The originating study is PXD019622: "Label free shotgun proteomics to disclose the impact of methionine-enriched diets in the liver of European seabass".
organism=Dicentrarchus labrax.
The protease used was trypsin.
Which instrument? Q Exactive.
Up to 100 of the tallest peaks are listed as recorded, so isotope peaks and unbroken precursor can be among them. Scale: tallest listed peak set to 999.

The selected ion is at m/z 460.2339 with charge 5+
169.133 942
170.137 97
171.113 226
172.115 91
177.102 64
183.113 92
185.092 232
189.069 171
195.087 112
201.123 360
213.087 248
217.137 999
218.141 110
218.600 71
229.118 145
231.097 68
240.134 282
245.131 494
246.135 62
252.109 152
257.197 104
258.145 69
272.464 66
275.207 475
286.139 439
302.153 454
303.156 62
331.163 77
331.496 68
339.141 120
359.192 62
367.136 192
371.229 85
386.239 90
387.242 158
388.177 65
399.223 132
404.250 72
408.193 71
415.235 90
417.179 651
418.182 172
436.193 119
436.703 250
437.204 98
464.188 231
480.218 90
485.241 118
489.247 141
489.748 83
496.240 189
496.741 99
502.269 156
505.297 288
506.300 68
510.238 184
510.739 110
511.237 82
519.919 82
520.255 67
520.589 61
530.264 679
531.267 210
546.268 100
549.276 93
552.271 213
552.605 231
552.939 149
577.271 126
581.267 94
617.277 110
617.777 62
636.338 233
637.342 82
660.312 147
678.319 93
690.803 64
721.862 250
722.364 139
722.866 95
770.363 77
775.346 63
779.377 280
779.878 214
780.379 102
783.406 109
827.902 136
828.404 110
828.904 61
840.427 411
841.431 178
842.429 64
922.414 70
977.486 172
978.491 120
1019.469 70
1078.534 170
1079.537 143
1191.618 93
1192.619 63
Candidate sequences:
* IMGLDLPDGGHLTHGFMTEKK (prob. 99%)
PTMs: none
Monoisotopic mass: 2296.1344 Da
Matched intensity: 64%
Backbone bonds with an ion: 16 of 20
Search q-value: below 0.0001
Measured neutral mass: 2296.133 Da
Order not fixed by the main ion series: I1-M2, G9-H11
Fragment ions: 217.137 a2, 530.264 b5, 417.179 internal-MGLD, 245.131 b2, 275.207 y2, 302.153 b3, 286.139 internal-GLD, 840.427 y7, 505.297 y4, 779.377 y14^2, 721.862 y13^2, 636.338 y5, 552.605 y15^3+i, 464.188 internal-PDGGH, 779.878 y14^2+i, 552.271 y15^3, 531.267 b5+i, 367.136 internal-DGGH, 841.431 y7+i, 418.182 internal-MGLD+i, 977.486 y8, 1078.534 y9, 387.242 a4, 502.269 a5, 252.109 internal-GGH, 552.939 y15^3+2i, 1079.537 y9+i, 489.247 y8^2, 722.364 y13^2+i, 827.902 y15^2, 399.223 internal-GLDL, 577.271 internal-PDGGHL, 978.491 y8+i, 828.404 y15^2+i, 218.141 a2+i, 783.406 y6, 257.197 y2-H2O, 780.379 y14^2+2i, 722.866 y13^2+2i, 1191.618 y10, 386.239 y3-H2O, 415.235 b4, 489.748 y8^2+i, 637.342 y5+i, 519.919 y14^3, 770.363 y14-H2O^2, 404.250 y3, 506.300 y4+i, 520.255 y14^3+i, 842.429 y7+2i, 1192.619 y10+i, 246.135 b2+i, 303.156 b3+i, 359.192 internal-TEK, 520.589 y14^3+2i, 828.904 y15^2+2i